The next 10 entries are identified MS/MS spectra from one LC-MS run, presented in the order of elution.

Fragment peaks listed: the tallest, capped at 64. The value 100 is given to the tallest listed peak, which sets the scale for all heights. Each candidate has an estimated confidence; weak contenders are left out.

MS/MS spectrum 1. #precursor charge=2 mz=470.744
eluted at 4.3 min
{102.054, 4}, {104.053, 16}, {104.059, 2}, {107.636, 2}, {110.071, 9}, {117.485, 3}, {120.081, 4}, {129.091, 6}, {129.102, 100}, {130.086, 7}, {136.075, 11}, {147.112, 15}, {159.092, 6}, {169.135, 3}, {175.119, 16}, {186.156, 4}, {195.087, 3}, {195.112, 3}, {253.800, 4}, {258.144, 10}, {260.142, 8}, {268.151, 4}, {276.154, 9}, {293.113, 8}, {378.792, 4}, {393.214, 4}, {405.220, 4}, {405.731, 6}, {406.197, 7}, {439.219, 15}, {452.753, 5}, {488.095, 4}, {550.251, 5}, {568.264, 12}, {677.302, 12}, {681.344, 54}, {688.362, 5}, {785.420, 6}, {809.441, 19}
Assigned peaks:
147.112	y1 +K
276.154	y2 +E
439.219	y3 +Y
568.264	y4 +E
681.344	y5 +L
809.441	y6 +K
405.220	y6++
260.142	b2 +MK
129.102	y1-H2O
130.086	y1-NH3
258.144	y2-H2O
550.251	y4-H2O
293.113	internal EY
406.197	internal LEY
102.054	immonium E
104.053	immonium M
136.075	immonium Y
ID: MKLEYEK - confident, 99%
Cleavages seen: 6 of 6
Residues whose order the peaks leave open: none

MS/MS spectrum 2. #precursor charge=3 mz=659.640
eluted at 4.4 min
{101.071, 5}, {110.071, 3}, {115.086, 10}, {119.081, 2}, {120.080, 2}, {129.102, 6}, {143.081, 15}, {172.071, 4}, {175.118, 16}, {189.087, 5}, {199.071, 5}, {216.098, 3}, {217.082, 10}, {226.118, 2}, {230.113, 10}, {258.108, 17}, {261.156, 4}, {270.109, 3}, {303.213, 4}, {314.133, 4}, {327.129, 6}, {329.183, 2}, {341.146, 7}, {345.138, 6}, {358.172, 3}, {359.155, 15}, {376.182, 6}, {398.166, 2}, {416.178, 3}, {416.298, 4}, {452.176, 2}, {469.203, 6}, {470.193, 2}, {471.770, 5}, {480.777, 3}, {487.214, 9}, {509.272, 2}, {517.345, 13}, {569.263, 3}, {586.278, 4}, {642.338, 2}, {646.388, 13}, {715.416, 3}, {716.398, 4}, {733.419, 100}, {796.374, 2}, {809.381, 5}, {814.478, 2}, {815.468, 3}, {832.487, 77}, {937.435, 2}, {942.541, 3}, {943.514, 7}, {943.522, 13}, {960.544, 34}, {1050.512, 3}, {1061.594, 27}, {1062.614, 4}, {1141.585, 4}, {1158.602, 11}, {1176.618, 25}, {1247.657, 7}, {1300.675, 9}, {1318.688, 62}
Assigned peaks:
261.156	y2 +NK
509.272	y4 +TF
809.381	y7 +AND
937.435	y8 +Q
1050.512	y9 +L
172.071	b2 +NG
129.102	y1-H2O
101.071	immonium Q
110.071	immonium H
120.080	immonium F
ID: NGSQSQTHSLQANDTFNK - fairly confident, 90%
Cleavages seen: 6 of 17
Residues whose order the peaks leave open: N1-G2, S3-S9, A12-D14, T15-F16, N17-K18
Apparently also in the isolation window: AADTQVSETLKR, 2+, precursor 659.85. Ions: b2 143.081, y1 175.118, b3 258.108, y2 303.213, b4 359.155, y3 416.298, b5 487.214, y4 517.345, b6 586.278, y5 646.388, y6 733.419, y7 832.487, y8 960.544, y9 1061.594, y10 1176.618, y11 1247.657

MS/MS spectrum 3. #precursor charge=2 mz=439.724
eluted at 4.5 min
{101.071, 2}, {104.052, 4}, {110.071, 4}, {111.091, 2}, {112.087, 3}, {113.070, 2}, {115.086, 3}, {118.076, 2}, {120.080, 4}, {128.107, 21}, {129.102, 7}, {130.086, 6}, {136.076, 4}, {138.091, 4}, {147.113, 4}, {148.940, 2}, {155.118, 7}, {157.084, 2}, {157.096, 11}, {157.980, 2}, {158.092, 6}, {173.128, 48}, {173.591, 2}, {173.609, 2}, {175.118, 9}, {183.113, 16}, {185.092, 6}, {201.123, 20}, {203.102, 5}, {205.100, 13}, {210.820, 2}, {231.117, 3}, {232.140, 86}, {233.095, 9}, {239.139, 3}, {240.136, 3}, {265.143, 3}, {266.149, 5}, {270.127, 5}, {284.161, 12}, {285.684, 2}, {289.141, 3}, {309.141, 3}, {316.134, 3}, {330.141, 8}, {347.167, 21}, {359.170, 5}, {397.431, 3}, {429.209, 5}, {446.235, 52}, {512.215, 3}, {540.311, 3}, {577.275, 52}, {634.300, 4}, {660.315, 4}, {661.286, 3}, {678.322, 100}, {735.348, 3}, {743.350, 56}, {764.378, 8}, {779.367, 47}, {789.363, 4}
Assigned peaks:
175.118	y1 +R
232.140	y2 +G
347.167	y3 +D
446.235	y4 +V
577.275	y5 +M
289.141	y5++
678.322	y6 +T
779.367	y7 +T
201.123	b2 +VT
158.092	y1-NH3
330.141	y3-NH3
429.209	y4-NH3
660.315	y6-H2O
183.113	b2-H2O
284.161	b3-H2O
173.128	a2
185.092	internal TT-H2O
203.102	internal TT
205.100	internal TM-CO
231.117	internal MV
233.095	internal TM
104.052	immonium M
112.087	immonium R-NH3
ID: VTTMVDGR - confident, 99%
Cleavages seen: 7 of 7
Residues whose order the peaks leave open: none

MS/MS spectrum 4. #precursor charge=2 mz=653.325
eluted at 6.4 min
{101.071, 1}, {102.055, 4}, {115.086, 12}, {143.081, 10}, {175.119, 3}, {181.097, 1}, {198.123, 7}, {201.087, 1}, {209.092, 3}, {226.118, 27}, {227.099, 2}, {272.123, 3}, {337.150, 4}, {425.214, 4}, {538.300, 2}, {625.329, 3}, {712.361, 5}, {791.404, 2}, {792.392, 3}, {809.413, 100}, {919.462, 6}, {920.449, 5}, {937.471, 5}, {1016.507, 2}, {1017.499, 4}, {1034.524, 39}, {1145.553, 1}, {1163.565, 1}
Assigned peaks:
175.119	y1 +R
425.214	y3 +SY
538.300	y4 +L
625.329	y5 +S
712.361	y6 +S
809.413	y7 +P
937.471	y8 +Q
1034.524	y9 +P
1163.565	y10 +E
143.081	b2 +AA
272.123	b3 +E
791.404	y7-H2O
792.392	y7-NH3
919.462	y8-H2O
920.449	y8-NH3
1016.507	y9-H2O
1017.499	y9-NH3
1145.553	y10-H2O
115.086	a2
198.123	internal PQ-CO
201.087	internal AE
226.118	internal PQ
101.071	immonium Q
102.055	immonium E
ID: AAEPQPSSLSYR - confident, 99%
Cleavages seen: 9 of 11
Residues whose order the peaks leave open: S10-Y11

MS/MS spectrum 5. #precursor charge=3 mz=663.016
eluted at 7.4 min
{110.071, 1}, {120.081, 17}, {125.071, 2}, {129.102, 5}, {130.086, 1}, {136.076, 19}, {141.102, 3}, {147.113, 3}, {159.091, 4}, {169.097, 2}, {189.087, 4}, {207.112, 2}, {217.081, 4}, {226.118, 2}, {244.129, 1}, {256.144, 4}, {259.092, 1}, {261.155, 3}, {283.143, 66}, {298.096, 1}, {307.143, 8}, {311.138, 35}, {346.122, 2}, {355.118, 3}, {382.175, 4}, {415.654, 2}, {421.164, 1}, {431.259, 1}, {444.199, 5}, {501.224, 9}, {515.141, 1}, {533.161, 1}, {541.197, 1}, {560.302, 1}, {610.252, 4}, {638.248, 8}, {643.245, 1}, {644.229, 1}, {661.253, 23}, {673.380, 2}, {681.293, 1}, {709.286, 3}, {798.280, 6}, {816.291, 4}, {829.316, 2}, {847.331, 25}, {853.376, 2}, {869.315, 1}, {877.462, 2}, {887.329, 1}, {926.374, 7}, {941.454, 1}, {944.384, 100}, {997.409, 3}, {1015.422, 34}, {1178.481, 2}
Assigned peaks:
147.113	y1 +K
261.155	y2 +N
431.259	y4 +AV
560.302	y5 +E
673.380	y6 +L
217.081	b2 +SE
346.122	b3 +E
129.102	y1-H2O
130.086	y1-NH3
244.129	y2-NH3
877.462	y15-NH3++
941.454	b8-H2O
189.087	a2
ID: SEEELKDKNQLLEAVNK - fairly confident, 90%
Cleavages seen: 7 of 16
Residues whose order the peaks leave open: S1-E2, E4-L11, A14-V15

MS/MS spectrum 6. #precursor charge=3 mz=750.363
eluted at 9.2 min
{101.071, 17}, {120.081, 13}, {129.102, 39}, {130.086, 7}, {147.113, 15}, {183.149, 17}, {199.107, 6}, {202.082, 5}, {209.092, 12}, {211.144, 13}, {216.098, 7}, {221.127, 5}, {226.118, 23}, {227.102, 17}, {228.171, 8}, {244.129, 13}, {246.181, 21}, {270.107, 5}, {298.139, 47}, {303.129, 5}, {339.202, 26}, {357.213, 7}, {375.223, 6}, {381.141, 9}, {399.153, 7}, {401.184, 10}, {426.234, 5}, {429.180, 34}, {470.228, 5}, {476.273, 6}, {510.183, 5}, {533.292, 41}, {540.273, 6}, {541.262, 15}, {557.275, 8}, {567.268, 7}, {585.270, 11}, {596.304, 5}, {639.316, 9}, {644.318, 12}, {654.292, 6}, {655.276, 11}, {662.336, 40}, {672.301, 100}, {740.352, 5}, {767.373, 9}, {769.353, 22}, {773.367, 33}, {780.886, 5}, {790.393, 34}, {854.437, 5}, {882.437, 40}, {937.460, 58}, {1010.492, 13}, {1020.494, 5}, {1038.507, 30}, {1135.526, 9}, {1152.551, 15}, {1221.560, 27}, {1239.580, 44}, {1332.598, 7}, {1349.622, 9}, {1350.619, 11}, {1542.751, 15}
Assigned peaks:
147.113	y1 +K
246.181	y2 +V
375.223	y3 +E
476.273	y4 +T
533.292	y5 +G
662.336	y6 +E
790.393	y7 +Q
937.460	y8 +F
1038.507	y9 +T
1152.551	y10 +N
1239.580	y11 +S
244.129	b2 +DK
470.228	b4 +PE
541.262	b5 +A
672.301	b6 +M
769.353	b7 +P
882.437	b8 +L
1010.492	b9 +Q
129.102	y1-H2O
130.086	y1-NH3
228.171	y2-H2O
357.213	y3-H2O
644.318	y6-H2O
773.367	y7-NH3
1020.494	y9-H2O
1135.526	y10-NH3
1349.622	y12-H2O
1350.619	y12-NH3
780.886	y14-NH3++
226.118	b2-H2O
227.102	b2-NH3
654.292	b6-H2O
655.276	b6-NH3
854.437	a8
183.149	internal PL-CO
202.082	internal SN
211.144	internal PL
216.098	internal QS
298.139	internal PEA
303.129	internal SNT
339.202	internal PLQ
426.234	internal KPEA
429.180	internal PEAM
540.273	internal PLQSN
639.316	internal PEAMPL
101.071	immonium Q
120.081	immonium F
ID: DKPEAMPLQSNTFQEGTEVK - confident, 99%
Cleavages seen: 17 of 19
Residues whose order the peaks leave open: D1-K2, P3-E4

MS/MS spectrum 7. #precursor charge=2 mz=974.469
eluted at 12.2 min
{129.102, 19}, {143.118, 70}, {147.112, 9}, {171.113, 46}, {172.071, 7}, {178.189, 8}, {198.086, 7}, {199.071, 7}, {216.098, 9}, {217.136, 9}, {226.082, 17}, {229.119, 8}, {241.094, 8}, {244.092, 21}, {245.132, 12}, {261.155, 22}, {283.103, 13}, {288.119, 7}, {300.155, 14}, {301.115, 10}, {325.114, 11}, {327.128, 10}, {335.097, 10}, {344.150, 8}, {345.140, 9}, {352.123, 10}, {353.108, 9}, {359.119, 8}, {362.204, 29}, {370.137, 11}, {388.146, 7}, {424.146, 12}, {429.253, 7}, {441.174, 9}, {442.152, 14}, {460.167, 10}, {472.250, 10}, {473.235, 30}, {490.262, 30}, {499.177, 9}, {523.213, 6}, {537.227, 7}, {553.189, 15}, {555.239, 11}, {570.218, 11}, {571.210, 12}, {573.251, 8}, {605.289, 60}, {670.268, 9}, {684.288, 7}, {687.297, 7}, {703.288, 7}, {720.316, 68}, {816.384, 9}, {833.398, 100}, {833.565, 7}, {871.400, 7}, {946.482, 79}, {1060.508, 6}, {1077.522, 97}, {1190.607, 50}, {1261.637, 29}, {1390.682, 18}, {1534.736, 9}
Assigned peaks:
147.112	y1 +K
261.155	y2 +N
362.204	y3 +T
490.262	y4 +Q
605.289	y5 +D
720.316	y6 +D
833.398	y7 +L
946.482	y8 +I
1077.522	y9 +M
1190.607	y10 +L
1261.637	y11 +A
1390.682	y12 +E
1534.736	y14 +GS
171.113	b2 +AV
300.155	b3 +E
687.297	b7
129.102	y1-H2O
472.250	y4-H2O
473.235	y4-NH3
703.288	y6-NH3
1060.508	y9-NH3
670.268	b7-NH3
143.118	a2
172.071	internal NG
198.086	internal TN-H2O
216.098	internal TN
217.136	internal LM-CO
226.082	internal EN-H2O
229.119	internal VE
244.092	internal EN
245.132	internal LM
283.103	internal ENG-H2O
288.119	internal SEA
301.115	internal ENG
327.128	internal DQT-H2O
345.140	internal DQT
359.119	internal DDQ
388.146	internal ENGS
429.253	internal ALMI
460.167	internal DDQT
ID: AVENGSEALMILDDQTNK - confident, 99%
Cleavages seen: 15 of 17
Residues whose order the peaks leave open: A1-V2, G5-S6

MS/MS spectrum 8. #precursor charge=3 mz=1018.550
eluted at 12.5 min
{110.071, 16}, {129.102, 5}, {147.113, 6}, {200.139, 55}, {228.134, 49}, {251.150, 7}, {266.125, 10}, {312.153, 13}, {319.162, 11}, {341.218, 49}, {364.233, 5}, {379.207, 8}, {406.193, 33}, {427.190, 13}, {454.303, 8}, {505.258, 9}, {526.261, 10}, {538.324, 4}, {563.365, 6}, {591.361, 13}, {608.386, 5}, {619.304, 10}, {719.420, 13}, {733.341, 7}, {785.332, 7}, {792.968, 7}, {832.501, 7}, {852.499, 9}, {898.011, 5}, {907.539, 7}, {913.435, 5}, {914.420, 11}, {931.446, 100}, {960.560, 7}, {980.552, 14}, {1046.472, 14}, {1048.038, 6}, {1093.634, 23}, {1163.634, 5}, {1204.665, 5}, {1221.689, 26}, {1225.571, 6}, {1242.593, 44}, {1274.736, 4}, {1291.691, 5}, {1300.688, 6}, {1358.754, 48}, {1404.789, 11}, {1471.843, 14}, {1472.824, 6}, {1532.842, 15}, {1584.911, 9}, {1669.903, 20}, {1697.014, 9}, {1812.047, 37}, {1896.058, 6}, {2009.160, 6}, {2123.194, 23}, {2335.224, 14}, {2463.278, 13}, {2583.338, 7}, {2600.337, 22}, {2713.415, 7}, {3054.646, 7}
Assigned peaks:
147.113	y1 +K
319.162	y3 +GD
406.193	y4 +S
505.258	y5 +V
619.304	y6 +N
733.341	y7 +N
931.446	y9 +PT
1046.472	y10 +D
1242.593	y12 +PV
2335.224	y22
2463.278	y23 +Q
2600.337	y24 +H
2713.415	y25 +L
228.134	b2 +NI
341.218	b3 +L
454.303	b4 +L
591.361	b5 +H
719.420	b6 +Q
832.501	b7 +L
960.560	b8 +Q
1274.736	b11 +SAR
1697.014	b15
1812.047	b16 +D
2123.194	b19 +PVD
129.102	y1-H2O
913.435	y9-H2O
914.420	y9-NH3
1225.571	y12-NH3
898.011	b16-NH3++
200.139	a2
563.365	a5
251.150	internal LH
266.125	internal HQ
312.153	internal DPV
364.233	internal LLH
379.207	internal LHQ
427.190	internal PTNN
526.261	internal PTNNV
538.324	internal PVILD
110.071	immonium H
ID: NILLHQLQSARPVILDPVDPTNNVSGDK - confident, 99%
Cleavages seen: 18 of 27
Residues whose order the peaks leave open: N1-I2, S9-R11, P12-L15, P17-V18, P20-T21, G26-D27

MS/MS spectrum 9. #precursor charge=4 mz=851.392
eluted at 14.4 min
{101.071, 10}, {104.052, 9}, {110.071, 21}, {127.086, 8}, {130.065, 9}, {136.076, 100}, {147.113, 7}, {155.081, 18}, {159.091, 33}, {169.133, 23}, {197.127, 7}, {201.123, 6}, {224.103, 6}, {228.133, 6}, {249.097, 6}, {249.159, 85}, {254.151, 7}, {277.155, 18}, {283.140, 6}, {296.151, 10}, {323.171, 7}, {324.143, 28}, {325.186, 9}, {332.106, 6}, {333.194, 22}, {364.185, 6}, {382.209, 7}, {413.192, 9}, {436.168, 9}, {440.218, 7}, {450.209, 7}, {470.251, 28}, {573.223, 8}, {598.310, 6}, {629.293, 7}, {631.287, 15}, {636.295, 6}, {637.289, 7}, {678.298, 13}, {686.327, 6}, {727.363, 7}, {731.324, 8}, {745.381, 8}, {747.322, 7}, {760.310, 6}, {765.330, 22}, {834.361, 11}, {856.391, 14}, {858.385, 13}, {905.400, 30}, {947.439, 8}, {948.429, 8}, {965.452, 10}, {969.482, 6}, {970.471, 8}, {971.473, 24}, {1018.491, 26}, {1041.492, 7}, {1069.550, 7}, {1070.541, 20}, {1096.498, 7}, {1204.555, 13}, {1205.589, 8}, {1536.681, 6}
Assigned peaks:
147.113	y1 +K
333.194	y2 +W
470.251	y3 +H
598.310	y4 +Q
745.381	y5 +F
905.400	y6 +C(+57.02)
1018.491	y7 +I
1204.555	y8 +W
277.155	b2 +YI
364.185	b3 +S
1041.492	b8
678.298	b11-NH3++
249.159	a2
127.086	internal GP-CO
155.081	internal GP
169.133	internal PV-CO
197.127	internal PV
201.123	internal IS
228.133	internal VQ
254.151	internal GPV
296.151	internal HW-CO
324.143	internal HW
325.186	internal PVQ
382.209	internal GPVQ
413.192	internal FQH
436.168	internal C(+57.02)FQ
450.209	internal SPQH
573.223	internal C(+57.02)FQH
765.330	internal PQHWES
101.071	immonium Q
104.052	immonium M
110.071	immonium H
136.076	immonium Y
159.091	immonium W
ID: YISPQHWESLMNGPVQDSEWIC(+57.02)FQHWK - fairly confident, 90%
Cleavages seen: 11 of 26
Residues whose order the peaks leave open: Y1-I2, P4-E8, S9-E19

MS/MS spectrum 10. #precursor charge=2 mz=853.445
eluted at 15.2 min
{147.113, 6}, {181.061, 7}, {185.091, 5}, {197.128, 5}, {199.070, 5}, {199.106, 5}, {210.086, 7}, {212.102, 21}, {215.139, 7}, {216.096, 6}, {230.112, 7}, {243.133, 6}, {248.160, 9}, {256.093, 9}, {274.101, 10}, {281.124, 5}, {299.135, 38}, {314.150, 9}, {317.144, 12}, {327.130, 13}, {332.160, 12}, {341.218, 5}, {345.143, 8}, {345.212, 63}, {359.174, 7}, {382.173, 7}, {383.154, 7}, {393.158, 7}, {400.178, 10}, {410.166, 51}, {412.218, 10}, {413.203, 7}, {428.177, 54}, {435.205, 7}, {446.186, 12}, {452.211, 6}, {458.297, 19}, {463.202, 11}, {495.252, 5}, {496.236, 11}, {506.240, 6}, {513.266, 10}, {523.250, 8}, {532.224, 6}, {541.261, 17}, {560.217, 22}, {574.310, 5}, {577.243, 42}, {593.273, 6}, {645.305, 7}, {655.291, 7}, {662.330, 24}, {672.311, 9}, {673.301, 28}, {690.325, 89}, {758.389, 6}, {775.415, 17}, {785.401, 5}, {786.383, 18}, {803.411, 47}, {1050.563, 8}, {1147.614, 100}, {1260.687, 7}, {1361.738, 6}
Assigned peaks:
147.113	y1 +K
248.160	y2 +T
345.212	y3 +P
458.297	y4 +I
1050.563	y9
1147.614	y10 +P
574.310	y10++
1260.687	y11 +I
1361.738	y12 +T
274.101	b3 +ESG
345.143	b4 +A
446.186	b5 +T
199.070	b2-H2O
256.093	b3-H2O
327.130	b4-H2O
428.177	b5-H2O
541.261	b6-H2O
317.144	a4
212.102	internal GAT-H2O
216.096	internal SGA
230.112	internal GAT
314.150	internal PSF-H2O
332.160	internal PSF
341.218	internal NII
359.174	internal MNI
393.158	internal FMN
463.202	internal PSFM
506.240	internal FMNI
577.243	internal PSFMN
690.325	internal PSFMNI
ID: ESGATIPSFMNIIPTK - confident, 99%
Cleavages seen: 9 of 15
Residues whose order the peaks leave open: E1-G3, S8-I12

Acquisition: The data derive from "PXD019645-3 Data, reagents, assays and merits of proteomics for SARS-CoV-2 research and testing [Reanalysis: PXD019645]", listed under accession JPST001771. Sample details: material: cells. Protease for the digest: trypsin. Which instrument? Orbitrap Fusion Lumos.